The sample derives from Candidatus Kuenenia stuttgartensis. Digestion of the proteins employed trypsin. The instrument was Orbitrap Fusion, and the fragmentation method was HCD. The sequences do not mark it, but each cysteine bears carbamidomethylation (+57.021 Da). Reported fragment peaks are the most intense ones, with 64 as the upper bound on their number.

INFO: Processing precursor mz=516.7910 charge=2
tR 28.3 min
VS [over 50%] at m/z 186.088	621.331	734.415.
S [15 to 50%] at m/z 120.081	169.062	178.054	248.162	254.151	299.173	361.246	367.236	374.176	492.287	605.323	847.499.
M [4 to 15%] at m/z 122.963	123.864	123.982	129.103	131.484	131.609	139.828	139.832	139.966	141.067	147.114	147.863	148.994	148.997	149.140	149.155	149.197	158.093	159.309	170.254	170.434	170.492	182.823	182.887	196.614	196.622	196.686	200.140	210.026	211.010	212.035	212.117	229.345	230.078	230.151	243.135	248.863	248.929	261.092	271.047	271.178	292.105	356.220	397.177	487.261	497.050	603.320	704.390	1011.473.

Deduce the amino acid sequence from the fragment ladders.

Precursor (2+) at m/z 516.7910: neutral mass 1031.567 Da.

In the y series, reading runs from the C-terminus and begins at water plus a proton (19.018):
y1 147.114: +128.096 = K
y2 248.162: +101.048 = T
y3 361.246: +113.084 = L/I
y4 492.287: +131.041 = M
y5 621.331: +129.044 = E
y6 734.415: +113.084 = L/I
y7 847.499: +113.084 = L/I
Remaining mass between the last y ion and MH+: 185.08 = a gap (could be A + N, or G + Q, in either order)

b ladder as read from the N-terminus, with a proton (1.007) as the base:
b2 186.088: +185.081 = a gap (could be A + N, or G + Q, in either order)
b3 299.173: +113.085 = L/I

That gives (185.081 Da)LLEMLTK; these steps do not settle the rest. L stands for leucine or isoleucine, which have the same mass.

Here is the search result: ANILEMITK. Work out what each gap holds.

Gap 185.081 -> AN (185.080)
Peptide mass: 1031.569 Da (calculated).

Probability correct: 99%
Identified fragments:
y1-18	129.103
y1	147.114
a2	158.093
b2-17	169.062
b2	186.088
y2-18	230.151
int(LE)	243.135
y2	248.162
int(EM)	261.092
a3	271.178
b3	299.173
int(ILE)	356.220
y3	361.246
int(LEM)	374.176
int(ILEM)	487.261
y4	492.287
y5-18	603.320
y5	621.331
y6	734.415
y7	847.499